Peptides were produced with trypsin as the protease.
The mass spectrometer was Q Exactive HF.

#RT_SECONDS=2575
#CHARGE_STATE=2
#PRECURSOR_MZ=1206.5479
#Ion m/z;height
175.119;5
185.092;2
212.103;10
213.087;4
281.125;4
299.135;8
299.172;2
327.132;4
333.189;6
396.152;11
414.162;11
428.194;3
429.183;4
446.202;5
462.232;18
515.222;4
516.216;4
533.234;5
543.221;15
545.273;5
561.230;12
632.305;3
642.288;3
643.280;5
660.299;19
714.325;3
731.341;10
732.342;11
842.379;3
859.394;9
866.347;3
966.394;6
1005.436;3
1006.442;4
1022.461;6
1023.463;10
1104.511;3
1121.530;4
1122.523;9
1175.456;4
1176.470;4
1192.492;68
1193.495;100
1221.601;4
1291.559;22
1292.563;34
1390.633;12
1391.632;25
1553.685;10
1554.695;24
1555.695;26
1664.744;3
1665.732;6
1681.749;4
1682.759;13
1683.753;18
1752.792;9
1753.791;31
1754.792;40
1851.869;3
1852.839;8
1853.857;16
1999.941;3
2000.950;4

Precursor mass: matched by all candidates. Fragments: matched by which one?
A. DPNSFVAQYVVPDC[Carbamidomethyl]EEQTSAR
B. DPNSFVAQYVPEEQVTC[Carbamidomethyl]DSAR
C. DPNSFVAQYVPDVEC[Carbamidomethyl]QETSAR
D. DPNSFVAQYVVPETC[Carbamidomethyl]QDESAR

It is D, DPNSFVAQYVVPETC[Carbamidomethyl]QDESAR. Match counts for b and y ions: 18 for A, 17 for B, 17 for C and 20 for D.

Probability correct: 99%
Peak labels:
1193.495 y(10) isotope
1192.492 y(10)
1292.563 y(11) isotope
1291.559 y(11)
660.299 b(6)
462.232 y(4)
543.221 b(5)-18
561.230 b(5)
1390.633 y(12)
414.162 b(4)
396.152 b(4)-18
1553.685 y(13)
212.103 int. PN
731.341 b(7)
1752.792 y(15)
859.394 b(8)
299.135 a(3)
1022.461 b(9)
333.189 y(3)
966.394 y(8)
175.119 y(1)
446.202 int. PNSF
545.273 int. PNSFV
643.280 b(6)-17
533.234 a(5)
1121.530 b(10)
1175.456 y(10)-17
1681.749 y(14)
213.087 b(2)
327.132 b(3)
1005.436 b(9)-17
842.379 b(8)-17
1664.744 y(14)-17
632.305 a(6)
1104.511 b(10)-17
642.288 b(6)-18
1851.869 y(16)
185.092 a(2)
299.172 int. VAQ